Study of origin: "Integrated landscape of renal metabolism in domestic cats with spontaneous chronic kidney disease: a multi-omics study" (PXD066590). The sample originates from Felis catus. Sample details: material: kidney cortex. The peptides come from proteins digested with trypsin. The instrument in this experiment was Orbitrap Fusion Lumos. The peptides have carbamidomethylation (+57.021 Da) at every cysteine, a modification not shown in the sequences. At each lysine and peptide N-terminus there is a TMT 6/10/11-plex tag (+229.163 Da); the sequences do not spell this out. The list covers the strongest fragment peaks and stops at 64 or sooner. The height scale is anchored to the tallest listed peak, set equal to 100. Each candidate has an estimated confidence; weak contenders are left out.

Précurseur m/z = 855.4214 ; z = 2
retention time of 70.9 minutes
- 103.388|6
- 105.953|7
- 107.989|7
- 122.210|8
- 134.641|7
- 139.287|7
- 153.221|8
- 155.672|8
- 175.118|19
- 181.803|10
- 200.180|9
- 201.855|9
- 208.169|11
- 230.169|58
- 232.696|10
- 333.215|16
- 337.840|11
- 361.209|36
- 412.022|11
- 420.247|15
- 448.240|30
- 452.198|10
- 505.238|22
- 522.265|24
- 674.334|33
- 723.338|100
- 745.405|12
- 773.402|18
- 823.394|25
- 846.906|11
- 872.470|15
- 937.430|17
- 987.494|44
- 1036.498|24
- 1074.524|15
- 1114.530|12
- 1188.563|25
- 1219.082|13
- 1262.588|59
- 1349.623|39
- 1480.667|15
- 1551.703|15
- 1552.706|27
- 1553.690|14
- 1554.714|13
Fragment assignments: 175.12 -> y1 | 230.17 -> cleaved tag | 333.22 -> a1 | 361.21 -> b1 | 420.25 -> a2 | 448.24 -> b2 | 505.24 -> y4-NH3 | 522.27 -> y4 | 674.33 -> b4 | 723.34 -> y6 | 745.41 -> a5 | 773.40 -> b5 | 846.91 -> p-NH3++ | 872.47 -> b6 | 937.43 -> y8 | 987.49 -> b7 | 1036.50 -> y9 | 1074.52 -> b8 | 1188.56 -> b9 | 1262.59 -> y11 | 1349.62 -> y12
Matches:
1) MSPEVVDSNPYSR [confident, 99%]
Chemical formula: C70[13C]4H117N18[15N]O25S | Theoretical neutral mass: 1708.8293 Da | Error: -0.6 ppm | Intensity explained: 70% | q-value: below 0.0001 | Source protein: Ubiquitin-like modifier-activating enzyme 5 (UBA5, A0ABI8A4M2) | Organism: Felis catus | Observed mass: 1708.828 Da